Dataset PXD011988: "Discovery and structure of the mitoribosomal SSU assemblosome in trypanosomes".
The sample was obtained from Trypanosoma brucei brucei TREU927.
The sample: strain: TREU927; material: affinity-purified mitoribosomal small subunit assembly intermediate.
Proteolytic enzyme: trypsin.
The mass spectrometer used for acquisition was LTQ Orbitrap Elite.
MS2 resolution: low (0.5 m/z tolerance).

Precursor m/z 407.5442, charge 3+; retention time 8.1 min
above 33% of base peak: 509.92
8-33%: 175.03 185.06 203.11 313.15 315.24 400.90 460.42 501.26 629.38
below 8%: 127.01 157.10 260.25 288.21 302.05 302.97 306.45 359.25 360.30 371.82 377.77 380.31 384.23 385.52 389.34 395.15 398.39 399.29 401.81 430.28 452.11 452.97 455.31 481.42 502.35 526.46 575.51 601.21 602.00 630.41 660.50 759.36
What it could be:
  AMVSAKEEDLK, probability 99%
Modified residues: none
Molecular formula: C51H89N13O19S
Mass error: -0.9 ppm
Cleavages seen: 5 of 10
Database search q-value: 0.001
Protein: Uncharacterized protein (Tb09.211.3000, Q38DK6)
Taxon: Trypanosoma brucei
Measured neutral mass: 1219.611 Da
Residues whose order the peaks leave open: V3-S4, A5-E7, E8-D9, L10-K11
Identified fragments: 260.25 [y(2)]; 509.92 [y(9)²⁺]; 575.51 [y(10)²⁺]; 203.11 [b(2)]; 389.34 [b(4)]; 359.25 [b(7)²⁺]; 481.42 [b(9)²⁺]; 185.06 [b(2)-H2O]; 175.03 [a(2)]; 460.42 [y(8)²⁺ or b(5)]; 501.26 [y(9)-H2O²⁺ or y(9)-NH3²⁺]